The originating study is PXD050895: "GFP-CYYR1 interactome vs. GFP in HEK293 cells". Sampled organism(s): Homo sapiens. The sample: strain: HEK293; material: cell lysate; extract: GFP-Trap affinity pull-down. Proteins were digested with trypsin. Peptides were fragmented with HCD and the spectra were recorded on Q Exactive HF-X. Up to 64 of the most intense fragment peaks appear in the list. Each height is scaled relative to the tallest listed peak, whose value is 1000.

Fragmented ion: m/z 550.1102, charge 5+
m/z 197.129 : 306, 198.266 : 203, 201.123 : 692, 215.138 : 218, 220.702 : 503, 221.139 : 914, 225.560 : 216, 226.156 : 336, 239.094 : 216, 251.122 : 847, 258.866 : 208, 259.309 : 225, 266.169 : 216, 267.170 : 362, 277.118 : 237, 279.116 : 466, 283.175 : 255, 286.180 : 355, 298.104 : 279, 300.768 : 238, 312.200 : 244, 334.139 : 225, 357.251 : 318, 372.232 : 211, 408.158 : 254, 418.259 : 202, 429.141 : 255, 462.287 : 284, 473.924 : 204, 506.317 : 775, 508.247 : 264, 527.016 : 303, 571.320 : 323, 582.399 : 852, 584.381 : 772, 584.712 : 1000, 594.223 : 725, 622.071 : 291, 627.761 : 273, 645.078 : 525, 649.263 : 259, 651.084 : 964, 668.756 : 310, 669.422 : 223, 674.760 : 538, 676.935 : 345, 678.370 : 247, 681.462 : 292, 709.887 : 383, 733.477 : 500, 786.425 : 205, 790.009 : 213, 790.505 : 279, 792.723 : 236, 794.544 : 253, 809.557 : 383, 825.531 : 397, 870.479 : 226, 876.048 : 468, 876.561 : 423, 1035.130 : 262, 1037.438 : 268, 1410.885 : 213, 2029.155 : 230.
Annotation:
357.251 y3
582.399 y5
681.462 y6
809.557 y7
676.935 y12²⁺
733.477 y13²⁺
790.009 y14²⁺
527.016 y14³⁺
825.531 y15²⁺
876.048 y16²⁺
584.381 y16³⁺
622.071 y17³⁺
651.084 y18³⁺
674.760 y19³⁺
279.116 b2
408.158 b3
594.223 b5
251.122 a2
334.139 int FEG
584.712 y16³⁺ isotope
790.505 y14²⁺ isotope
Candidates: {"MFEGEMASLTAILKTNTVKVPKPIK": 0.99}
Molecular formula: C124H212N30O35S2
Calculated mass: 2745.5173 Da
Mass error: -1.0 ppm
Intensity explained: 44%
Neutral mass: 2745.515 Da